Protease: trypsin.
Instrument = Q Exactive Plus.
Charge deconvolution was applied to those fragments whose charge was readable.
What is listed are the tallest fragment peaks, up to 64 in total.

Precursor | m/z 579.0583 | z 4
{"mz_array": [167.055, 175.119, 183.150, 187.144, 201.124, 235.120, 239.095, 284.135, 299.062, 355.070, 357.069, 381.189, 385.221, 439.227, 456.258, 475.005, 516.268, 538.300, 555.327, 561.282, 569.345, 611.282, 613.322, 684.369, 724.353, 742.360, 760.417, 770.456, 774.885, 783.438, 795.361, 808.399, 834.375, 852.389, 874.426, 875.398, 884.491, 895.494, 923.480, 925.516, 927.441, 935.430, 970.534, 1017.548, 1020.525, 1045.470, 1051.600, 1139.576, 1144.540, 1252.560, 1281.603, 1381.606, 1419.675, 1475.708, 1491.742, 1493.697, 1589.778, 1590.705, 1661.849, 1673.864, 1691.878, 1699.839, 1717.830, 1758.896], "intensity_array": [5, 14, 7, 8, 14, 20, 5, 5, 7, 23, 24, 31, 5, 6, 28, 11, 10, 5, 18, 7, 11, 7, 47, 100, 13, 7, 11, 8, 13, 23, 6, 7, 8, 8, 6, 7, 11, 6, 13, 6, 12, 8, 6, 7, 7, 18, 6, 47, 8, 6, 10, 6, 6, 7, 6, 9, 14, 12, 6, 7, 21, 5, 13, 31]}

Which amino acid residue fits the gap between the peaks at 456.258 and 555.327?
gap=99.069; residue=valine (V); residue mass=99.068

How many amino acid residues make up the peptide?
21 residues in total.

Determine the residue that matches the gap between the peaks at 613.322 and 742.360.
The spacing comes out at 129.038. That corresponds to glutamate (E), residue mass 129.043.

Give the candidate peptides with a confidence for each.
KNNVVPIGPLHVTSDEPGHFR (99%)

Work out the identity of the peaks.
175.119 → y1
516.268 → y4
613.322 → y5
742.360 → y6
1045.470 → y9
1144.540 → y10
1281.603 → y11
1491.742 → y13
774.885 → y14²⁺
1661.849 → y15
1758.896 → y16
456.258 → b4
555.327 → b5
724.353 → y6-H2O
439.227 → b4-NH3
538.300 → b5-NH3

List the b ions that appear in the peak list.
b4 and b5.

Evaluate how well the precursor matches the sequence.
Calculation gives m/z 579.0579, hence an error of +0.7 ppm.

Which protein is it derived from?
Hydrogenase 3 large subunit (hycE, C8ZL21), residues 178 to 198 (other genes whose proteins hold it: 4).

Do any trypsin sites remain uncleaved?
missed=1; after K1.